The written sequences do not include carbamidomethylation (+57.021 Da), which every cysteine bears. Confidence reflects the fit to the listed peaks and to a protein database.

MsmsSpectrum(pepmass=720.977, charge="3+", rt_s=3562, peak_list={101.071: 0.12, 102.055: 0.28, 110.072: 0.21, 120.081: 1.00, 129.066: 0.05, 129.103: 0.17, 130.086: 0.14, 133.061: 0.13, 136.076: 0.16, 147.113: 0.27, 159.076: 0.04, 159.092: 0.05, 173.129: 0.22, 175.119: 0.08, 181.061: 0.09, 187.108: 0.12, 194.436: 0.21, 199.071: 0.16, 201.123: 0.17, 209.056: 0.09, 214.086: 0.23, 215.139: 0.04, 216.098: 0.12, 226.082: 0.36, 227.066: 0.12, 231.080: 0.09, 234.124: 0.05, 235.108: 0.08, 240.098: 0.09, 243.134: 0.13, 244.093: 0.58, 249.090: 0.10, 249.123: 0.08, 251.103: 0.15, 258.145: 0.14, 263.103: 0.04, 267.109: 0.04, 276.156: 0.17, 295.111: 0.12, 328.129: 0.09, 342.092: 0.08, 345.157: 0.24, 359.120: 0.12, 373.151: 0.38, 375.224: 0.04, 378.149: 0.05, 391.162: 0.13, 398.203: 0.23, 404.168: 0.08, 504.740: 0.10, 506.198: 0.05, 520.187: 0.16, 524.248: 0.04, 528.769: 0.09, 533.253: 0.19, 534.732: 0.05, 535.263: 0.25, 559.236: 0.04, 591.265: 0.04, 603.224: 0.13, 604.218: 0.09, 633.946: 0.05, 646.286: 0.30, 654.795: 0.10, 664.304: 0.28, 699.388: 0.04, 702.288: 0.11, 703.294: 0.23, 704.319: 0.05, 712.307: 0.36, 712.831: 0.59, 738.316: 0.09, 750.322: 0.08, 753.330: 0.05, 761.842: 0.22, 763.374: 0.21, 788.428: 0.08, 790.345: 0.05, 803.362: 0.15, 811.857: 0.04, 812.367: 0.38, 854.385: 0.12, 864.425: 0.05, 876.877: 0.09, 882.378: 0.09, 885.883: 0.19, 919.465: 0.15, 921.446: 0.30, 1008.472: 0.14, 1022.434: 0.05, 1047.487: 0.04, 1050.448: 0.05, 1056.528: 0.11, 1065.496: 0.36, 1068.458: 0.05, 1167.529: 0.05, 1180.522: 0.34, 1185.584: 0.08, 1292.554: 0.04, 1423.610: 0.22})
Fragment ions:
y3 +HEL	398.203
y4 +H	535.263
y5 +E	664.304
y6 +V	763.374
y7 +T	864.425
y8 +G	921.446
y9 +S	1008.472
y9++	504.740
y10 +G	1065.496
y10++	533.253
y11 +D	1180.522
y12++ +Q	654.795
y13 +D	1423.610
y13++	712.307
y14++ +V	761.842
y15++ +T	812.367
y16++ +M[Oxidation]	885.883
b2 +EN	244.093
b3 +F	391.162
b6 +M[Oxidation]TV	738.316
y2-H2O	243.134
y10-H2O	1047.487
y10-H2O++	524.248
y14-NH3++	753.330
y15-H2O++	803.362
y16-H2O++	876.877
b2-H2O	226.082
b2-NH3	227.066
b3-H2O	373.151
b4-H2O	520.187
a1	102.055
a2	216.098
internal GT	159.076
internal TV-CO	173.129
internal TV	201.123
internal M[Oxidation]T-H2O	231.080
internal M[Oxidation]T	249.090
internal GTV	258.145
internal EH	267.109
internal FM[Oxidation]	295.111
internal DQD	359.120
internal EHH	404.168
immonium Q	101.071
immonium H	110.072
immonium F	120.081
Possible sequences:
1) ENFM[Oxidation]TVDQDGSGTVEHHEL (near certain, 99%)
Modifications: oxidation on M4
Formula: C89H133N25O36S
Calculated mass: 2159.9066 Da
Bonds covered: 15 of 18
From protein: Grancalcin (GCA, P28676)
Protein positions: 126-144
Measured neutral mass: 2159.909 Da
Order not shown by the fragments: E1-N2, H17-L19

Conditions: Origin (species): Homo sapiens. The sample: material: saliva; clinical group: healthy; fraction: 6. Spectra were acquired by HCD fragmentation.